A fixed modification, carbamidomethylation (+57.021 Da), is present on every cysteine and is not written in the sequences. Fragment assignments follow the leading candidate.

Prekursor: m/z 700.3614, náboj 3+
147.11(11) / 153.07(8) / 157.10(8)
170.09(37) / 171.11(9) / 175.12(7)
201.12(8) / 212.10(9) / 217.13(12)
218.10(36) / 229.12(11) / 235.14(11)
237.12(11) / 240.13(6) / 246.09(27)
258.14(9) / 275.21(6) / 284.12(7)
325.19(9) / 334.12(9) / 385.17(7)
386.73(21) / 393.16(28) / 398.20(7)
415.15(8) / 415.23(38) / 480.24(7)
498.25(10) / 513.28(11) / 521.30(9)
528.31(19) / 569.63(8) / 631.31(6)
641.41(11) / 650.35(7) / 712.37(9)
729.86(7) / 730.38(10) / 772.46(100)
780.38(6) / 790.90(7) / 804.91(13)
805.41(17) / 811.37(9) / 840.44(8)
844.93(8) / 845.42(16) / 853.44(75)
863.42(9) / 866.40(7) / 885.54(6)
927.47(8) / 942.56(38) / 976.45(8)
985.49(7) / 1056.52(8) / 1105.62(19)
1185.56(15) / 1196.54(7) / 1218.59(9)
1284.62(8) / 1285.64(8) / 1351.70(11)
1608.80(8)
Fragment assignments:
147.11: y1
157.10: b2
240.13: b3-H2O
258.14: b3
275.21: y2
284.12: int(PAD)
385.17: int(PADT)
386.73: y7++
498.25: int(PADTI)
631.31: b6-H2O
730.38: b7-H2O
772.46: y7
863.42: b8
885.54: y8
942.56: y9
976.45: b9-H2O
1105.62: y10
1351.70: y12
Sequence: VGTYVEVDMYGLPADTIKK, probability 0.99
Monoisotopic mass: 2098.0656 Da
Error: -1.6 ppm
Intensity explained: 32%
Precursor neutral mass: 2098.062 Da
Stretches of unproven order: V1-G2, Y4-V7, P13-I17
Looks chimeric with: NMFPPNLVEACIAQHQTK, charge 3, m/z 700.01; its peaks: b2 246.09, b3 393.16, y4 513.28, y6 712.37, y8 985.49, y9 1056.52, y10 1185.56, y14 1608.80

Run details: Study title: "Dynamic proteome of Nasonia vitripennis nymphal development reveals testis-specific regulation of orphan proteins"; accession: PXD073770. The sample comes from Nasonia vitripennis. Proteins were digested with trypsin. These spectra were measured on Q Exactive HF.